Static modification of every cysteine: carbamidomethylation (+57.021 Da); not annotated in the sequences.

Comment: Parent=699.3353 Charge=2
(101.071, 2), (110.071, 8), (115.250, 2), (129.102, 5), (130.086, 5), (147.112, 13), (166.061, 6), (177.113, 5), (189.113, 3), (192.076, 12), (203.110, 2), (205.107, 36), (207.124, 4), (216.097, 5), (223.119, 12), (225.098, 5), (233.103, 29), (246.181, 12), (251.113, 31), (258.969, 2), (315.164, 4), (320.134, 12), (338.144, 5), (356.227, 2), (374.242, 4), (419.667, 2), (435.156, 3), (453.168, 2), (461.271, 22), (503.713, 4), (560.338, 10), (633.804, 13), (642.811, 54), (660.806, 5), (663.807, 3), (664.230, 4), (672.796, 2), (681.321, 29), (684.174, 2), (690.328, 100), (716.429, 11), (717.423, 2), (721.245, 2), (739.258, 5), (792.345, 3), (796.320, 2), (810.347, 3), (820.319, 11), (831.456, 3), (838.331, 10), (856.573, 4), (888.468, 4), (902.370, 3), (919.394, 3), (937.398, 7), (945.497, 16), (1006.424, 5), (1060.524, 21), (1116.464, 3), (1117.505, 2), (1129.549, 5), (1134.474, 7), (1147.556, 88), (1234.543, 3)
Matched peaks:
| m/z | ion |
|---|---|
| 101.07 | imm Q |
| 110.07 | imm H |
| 129.10 | y1-H2O |
| 130.09 | y1-NH3 |
| 147.11 | y1 |
| 216.10 | SQ internal |
| 223.12 | a2 |
| 225.10 | HS internal |
| 233.10 | b2-H2O |
| 246.18 | y2 |
| 251.11 | b2 |
| 315.16 | VSQ internal |
| 320.13 | b3-H2O |
| 338.14 | b3 |
| 356.23 | y3-H2O |
| 374.24 | y3 |
| 419.67 | b9²⁺ |
| 453.17 | b4 |
| 461.27 | y4 |
| 503.71 | b11-H2O²⁺ |
| 560.34 | y5 |
| 633.80 | y13-H2O²⁺ |
| 642.81 | y13²⁺ |
| 664.23 | b7-H2O |
| 690.33 | precursor-H2O²⁺ |
| 716.43 | y7 |
| 721.25 | b8-H2O |
| 739.26 | b8 |
| 820.32 | b9-H2O |
| 831.46 | y8 |
| 838.33 | b9 |
| 888.47 | y9 |
| 919.39 | b10-H2O |
| 937.40 | b10 |
| 945.50 | y10 |
| 1006.42 | b11-H2O |
| 1060.52 | y11 |
| 1129.55 | y12-H2O |
| 1134.47 | b12-H2O |
| 1147.56 | y12 |
Best candidate: [Acetyl]-AHSDGGDGVVSQVK - near certain
PTMs: acetylation on the N-terminus | Monoisotopic mass: 1396.6583 Da | Explained intensity: 80% | Bonds covered: 13 of 13 | From protein: Contactin-1 (CNTN1, Q12860)

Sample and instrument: Sampled organism(s): Homo sapiens. For digestion, trypsin was used. Spectra were acquired by HCD fragmentation.